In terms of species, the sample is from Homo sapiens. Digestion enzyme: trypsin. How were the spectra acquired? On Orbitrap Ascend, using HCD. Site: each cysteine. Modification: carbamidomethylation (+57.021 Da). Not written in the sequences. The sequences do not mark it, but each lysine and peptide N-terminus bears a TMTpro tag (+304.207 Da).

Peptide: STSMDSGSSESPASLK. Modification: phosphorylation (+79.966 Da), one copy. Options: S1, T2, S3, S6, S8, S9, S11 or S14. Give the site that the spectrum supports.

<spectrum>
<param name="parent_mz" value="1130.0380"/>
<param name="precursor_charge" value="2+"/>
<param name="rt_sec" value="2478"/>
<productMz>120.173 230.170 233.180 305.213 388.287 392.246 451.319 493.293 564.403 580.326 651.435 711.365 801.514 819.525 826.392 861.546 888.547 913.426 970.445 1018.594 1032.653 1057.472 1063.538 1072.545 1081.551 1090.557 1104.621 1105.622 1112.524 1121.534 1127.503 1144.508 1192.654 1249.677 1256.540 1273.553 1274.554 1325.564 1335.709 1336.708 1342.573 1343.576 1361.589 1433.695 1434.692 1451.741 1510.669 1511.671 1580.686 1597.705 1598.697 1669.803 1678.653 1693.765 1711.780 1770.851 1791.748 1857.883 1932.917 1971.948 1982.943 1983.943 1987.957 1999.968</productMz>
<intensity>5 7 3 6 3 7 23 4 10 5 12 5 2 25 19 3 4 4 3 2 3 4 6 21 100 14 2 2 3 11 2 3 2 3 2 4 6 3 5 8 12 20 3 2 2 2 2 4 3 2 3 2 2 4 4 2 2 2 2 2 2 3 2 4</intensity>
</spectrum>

Checked against b9 at 1144.508 and b10 at 1273.553: S11 fits, no fit for S9. Judged by b8 at 1057.472, b9 at 1144.508 and b10 at 1273.553, the fit is to S11 and not to S8. On the basis of y3 at 651.435 and y5 at 819.525, the site that fits is S11, not S14. The modification sits at S11, so the peptide is STSMDSGSSES[Phospho]PASLK.

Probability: 0.99
Ions assigned: 451.319 = y1 +K | 564.403 = y2 +L | 651.435 = y3 +S | 819.525 = y5 +PA | 392.246 = b1 +S | 493.293 = b2 +T | 580.326 = b3 +S | 711.365 = b4 +M | 826.392 = b5 +D | 913.426 = b6 +S | 970.445 = b7 +G | 1057.472 = b8 +S | 1144.508 = b9 +S | 1273.553 = b10 +E | 801.514 = y5-H2O | 888.547 = y6-H3PO4 | 1104.621 = y8-H3PO4 | 1335.709 = y11-H3PO4 | 1342.573 = b11-H3PO4 | 1510.669 = b13-H3PO4 | 1597.705 = b14-H3PO4 | 1121.534 = prec-NH3++ | 305.213 = intact tag | 1105.622 = y8-H3PO4 13C | 1274.554 = b10 13C | 1336.708 = y11-H3PO4 13C | 1343.576 = b11-H3PO4 13C